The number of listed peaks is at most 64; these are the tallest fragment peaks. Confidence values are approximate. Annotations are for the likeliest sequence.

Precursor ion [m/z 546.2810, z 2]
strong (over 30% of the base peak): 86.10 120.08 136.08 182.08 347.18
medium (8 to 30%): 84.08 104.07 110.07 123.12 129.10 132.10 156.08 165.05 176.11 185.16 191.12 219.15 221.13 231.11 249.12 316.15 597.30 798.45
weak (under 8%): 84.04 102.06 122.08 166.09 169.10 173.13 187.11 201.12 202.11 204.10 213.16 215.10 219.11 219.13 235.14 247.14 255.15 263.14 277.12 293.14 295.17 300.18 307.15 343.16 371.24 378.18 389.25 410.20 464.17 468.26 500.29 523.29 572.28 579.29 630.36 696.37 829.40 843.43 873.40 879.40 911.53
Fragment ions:
mz,ion
120.08,immonium F
221.13,a2
249.12,b2
110.07,immonium H
156.08,y1
597.30,y5
231.11,b2-H2O
255.15,y2
696.37,y6
84.04,immonium E-H2O
843.43,y7
102.06,immonium E
378.18,b3-H2O
343.16,internal VEN
468.26,y4
579.29,y5-H2O
Best match: FTFVENVVH 99%
Molecular formula: C52H74N12O14 | Precursor error: +2.5 ppm | Matched intensity: 28% | Protein match: Sterol-4-alpha-carboxylate 3-dehydrogenase, decarboxylating (NSDHL, Q15738) | Organism: Homo sapiens
Probable co-eluting peptide: KLFPGSPAIY (2+, m/z 546.81): y1 182.08, y2 295.17, b3 389.25, b6 630.36, b8 798.45, b9 911.53

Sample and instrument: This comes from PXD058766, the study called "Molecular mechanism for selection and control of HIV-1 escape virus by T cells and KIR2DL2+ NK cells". Species in the dataset: Homo sapiens and Human immunodeficiency virus 1. Sample details: strain: CD4.221-C*12:02; material: B lymphoblastoid cells; treatment: HIV-1 NL4-3 PolV472A infection; genotype: virus Pol V472A mutant; time: 3 days post infection; extract: HLA class I peptides (W6/32 immunoprecipitation); fraction: odd fraction pool. No protease step here; the peptides were measured undigested. Spectra from Q Exactive HF.